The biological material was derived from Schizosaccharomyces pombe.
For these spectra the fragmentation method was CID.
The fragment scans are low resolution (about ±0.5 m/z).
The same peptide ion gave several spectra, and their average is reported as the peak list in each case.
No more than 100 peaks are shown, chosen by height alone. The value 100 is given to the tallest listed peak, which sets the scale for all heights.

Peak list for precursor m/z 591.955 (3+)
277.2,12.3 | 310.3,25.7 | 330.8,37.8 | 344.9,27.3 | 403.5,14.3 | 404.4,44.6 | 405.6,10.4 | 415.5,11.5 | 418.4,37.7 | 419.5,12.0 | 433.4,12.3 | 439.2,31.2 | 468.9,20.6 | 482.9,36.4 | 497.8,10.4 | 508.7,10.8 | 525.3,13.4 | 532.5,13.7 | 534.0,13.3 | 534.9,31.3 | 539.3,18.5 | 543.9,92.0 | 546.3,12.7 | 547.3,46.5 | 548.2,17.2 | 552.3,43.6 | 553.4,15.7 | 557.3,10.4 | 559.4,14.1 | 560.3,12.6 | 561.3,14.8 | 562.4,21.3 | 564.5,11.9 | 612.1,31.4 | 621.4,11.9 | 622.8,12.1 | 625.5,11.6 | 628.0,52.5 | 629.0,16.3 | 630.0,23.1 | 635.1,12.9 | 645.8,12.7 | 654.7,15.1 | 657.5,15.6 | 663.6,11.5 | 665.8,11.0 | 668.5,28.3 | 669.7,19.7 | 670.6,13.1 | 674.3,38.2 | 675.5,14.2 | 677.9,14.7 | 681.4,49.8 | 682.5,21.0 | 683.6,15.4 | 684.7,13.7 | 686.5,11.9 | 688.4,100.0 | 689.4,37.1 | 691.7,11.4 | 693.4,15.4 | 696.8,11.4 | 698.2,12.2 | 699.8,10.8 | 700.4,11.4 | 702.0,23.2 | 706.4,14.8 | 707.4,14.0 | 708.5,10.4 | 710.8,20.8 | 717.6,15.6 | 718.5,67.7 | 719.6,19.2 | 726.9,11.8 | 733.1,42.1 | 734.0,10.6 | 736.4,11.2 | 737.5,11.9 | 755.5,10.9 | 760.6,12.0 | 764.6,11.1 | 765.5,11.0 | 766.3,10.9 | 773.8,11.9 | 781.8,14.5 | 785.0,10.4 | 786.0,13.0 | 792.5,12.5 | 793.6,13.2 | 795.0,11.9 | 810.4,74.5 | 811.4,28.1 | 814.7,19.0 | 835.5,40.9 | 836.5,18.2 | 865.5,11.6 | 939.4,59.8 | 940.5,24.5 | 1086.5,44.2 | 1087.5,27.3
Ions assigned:
* 310.3 = y2 +YK
* 439.2 = y3 +E
* 552.3 = y4 +I
* 681.4 = y5 +E
* 810.4 = y6 +E
* 939.4 = y7 +E
* 1086.5 = y8 +F
* 543.9 = y8++
* 686.5 = y10++ +WV
* 688.4 = b5
* 344.9 = b5++
* 835.5 = b6 +F
* 418.4 = b6++
* 482.9 = b7++ +E
* 547.3 = b8++ +E
* 612.1 = b9++ +E
* 668.5 = b10++ +I
* 733.1 = b11++ +E
* 553.4 = y4 M+1
* 682.5 = y5 M+1
* 689.4 = b5 M+1
* 811.4 = y6 M+1
* 836.5 = b6 M+1
* 940.5 = y7 M+1
* 1087.5 = y8 M+1
Suggested sequence: VRM[+15.9949]WVFEEEIEYK (99%)
Modifications: oxidation on M3
Chemical formula: C82H120N18O24S
Calculated mass: 1772.8444 Da
From protein: Glycerol-3-phosphate dehydrogenase [NAD(+)] 1 (gpd1, P21696)
Taxon: Schizosaccharomyces pombe
Order taken from the database: V1-M3, W4-V5, Y12-K13